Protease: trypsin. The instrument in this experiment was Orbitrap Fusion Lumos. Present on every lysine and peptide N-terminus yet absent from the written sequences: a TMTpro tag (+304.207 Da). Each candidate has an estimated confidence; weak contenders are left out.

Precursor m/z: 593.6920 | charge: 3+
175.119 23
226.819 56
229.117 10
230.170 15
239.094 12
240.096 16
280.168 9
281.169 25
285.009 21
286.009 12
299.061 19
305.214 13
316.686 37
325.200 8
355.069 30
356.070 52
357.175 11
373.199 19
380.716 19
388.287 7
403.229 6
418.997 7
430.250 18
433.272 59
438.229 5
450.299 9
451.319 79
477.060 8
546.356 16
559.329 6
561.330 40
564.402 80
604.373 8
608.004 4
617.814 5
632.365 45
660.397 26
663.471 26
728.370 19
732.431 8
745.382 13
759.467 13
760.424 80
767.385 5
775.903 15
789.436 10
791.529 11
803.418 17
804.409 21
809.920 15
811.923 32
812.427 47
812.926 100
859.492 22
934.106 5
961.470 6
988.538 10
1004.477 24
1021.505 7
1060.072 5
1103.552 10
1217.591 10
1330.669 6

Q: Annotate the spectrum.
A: 451.319 (y1), 564.402 (y2), 663.471 (y3), 791.529 (y4), 433.272 (b1), 561.330 (b2), 632.365 (b3), 760.424 (b4), 859.492 (b5), 988.538 (b6), 604.373 (a3), 732.431 (a4), 357.175 (internal-QVE), 305.214 (tag ion)

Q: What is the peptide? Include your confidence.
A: QQAQVEQVLK [confident, 99%]
Probable co-eluting peptide: QLNVFEGERVER (3+, m/z 593.99): 175.119 (y1), 403.229 (y3), 546.356 (b2), 559.329 (y4), 660.397 (b3), 759.467 (b4), 1021.505 (y8)